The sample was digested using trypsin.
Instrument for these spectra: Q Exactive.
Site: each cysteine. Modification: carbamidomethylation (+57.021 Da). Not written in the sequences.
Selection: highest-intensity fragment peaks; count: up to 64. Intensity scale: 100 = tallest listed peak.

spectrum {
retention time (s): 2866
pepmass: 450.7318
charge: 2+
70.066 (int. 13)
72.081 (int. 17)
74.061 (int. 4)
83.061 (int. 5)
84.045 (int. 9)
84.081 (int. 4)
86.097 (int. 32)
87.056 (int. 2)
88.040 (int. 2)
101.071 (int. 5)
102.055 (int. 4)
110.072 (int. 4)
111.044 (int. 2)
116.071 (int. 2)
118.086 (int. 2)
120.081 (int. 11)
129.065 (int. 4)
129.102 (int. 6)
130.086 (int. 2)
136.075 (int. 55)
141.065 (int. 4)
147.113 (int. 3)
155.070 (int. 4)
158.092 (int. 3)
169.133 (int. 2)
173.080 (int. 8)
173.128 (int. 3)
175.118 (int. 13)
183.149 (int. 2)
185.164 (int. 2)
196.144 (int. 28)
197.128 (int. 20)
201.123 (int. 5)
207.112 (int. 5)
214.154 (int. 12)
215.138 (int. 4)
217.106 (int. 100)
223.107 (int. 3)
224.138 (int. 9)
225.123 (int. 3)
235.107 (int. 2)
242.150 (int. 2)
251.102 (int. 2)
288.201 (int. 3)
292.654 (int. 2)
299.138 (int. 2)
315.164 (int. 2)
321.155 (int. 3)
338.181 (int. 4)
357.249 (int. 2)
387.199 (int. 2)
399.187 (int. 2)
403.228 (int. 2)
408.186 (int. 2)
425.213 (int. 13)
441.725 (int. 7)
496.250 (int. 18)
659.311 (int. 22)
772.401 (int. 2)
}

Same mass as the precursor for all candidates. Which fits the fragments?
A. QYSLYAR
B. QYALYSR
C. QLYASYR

C, peptide QLYASYR. Matched b and y ions stand at 2 for A, 3 for B and 7 for C.

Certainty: secure
Interpreted peaks:
84.045,immonium Q-NH3
86.097,immonium L/I
101.071,a1
136.075,immonium Y
158.092,y1-NH3
175.118,y1
207.112,int YA-CO
214.154,a2
223.107,int SY-CO
224.138,b2-H2O
225.123,b2-NH3
235.107,int YA
242.150,b2
251.102,int SY
321.155,y2-NH3
338.181,y2
387.199,b3-H2O
408.186,y3-NH3
425.213,y3
441.725,p-H2O²⁺
496.250,y4
659.311,y5
772.401,y6